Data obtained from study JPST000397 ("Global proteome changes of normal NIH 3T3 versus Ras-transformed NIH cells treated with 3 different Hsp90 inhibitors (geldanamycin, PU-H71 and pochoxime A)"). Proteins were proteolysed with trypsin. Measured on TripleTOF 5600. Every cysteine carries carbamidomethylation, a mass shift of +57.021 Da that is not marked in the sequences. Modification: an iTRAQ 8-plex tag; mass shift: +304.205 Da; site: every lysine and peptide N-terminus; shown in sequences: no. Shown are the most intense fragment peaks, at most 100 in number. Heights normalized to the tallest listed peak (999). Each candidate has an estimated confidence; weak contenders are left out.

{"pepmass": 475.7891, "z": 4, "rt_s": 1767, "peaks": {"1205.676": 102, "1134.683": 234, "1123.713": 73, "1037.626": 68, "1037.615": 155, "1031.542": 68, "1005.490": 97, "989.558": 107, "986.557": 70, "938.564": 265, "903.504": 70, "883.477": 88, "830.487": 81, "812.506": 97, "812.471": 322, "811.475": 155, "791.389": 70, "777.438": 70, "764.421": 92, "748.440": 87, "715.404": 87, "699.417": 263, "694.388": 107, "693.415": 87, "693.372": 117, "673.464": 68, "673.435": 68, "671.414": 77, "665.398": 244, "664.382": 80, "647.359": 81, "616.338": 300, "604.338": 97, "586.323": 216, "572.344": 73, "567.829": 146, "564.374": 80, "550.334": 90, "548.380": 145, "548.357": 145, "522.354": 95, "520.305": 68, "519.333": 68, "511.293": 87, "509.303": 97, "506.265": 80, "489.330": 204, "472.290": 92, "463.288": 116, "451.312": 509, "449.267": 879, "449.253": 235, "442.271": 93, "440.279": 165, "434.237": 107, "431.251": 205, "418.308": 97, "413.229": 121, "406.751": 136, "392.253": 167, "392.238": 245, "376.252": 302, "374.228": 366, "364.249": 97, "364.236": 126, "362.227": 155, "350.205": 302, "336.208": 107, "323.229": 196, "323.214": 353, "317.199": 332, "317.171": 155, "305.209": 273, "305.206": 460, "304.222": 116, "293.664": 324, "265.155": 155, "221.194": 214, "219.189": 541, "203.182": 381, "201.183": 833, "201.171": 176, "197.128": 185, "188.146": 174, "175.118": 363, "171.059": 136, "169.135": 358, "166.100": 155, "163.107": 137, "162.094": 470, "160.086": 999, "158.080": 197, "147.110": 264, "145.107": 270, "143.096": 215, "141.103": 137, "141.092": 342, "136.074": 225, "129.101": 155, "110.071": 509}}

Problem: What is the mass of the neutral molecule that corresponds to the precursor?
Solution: Subtract 1.00728 from the m/z and multiply the result by 4: 1899.127 Da.

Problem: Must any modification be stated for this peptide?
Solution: The answer is no.

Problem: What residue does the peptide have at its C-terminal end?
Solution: Lysine, i.e. K.

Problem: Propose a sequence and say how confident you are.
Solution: SHGLLIEQGIPK (99%)

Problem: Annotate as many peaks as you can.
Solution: immonium H at 110.071 | y1 at 451.312 | b3++ at 293.664 | b4++ at 350.205 | whole tag at 305.209 | b4 at 699.417 | b1 at 392.238 | b3 at 586.323 | b2++ at 265.155 | y2 at 548.380 | b5++ at 406.751 | b6++ at 463.288 | a1 at 364.249 | b5 at 812.506 | b2-H2O at 511.293 | a4 at 671.414

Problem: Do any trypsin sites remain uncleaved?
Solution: No site was missed.

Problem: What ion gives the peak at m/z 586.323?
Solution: Identity of m/z 586.323: b3 - the first 3 residues (SHG), charge 1+.

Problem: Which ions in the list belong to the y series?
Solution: y1 and y2.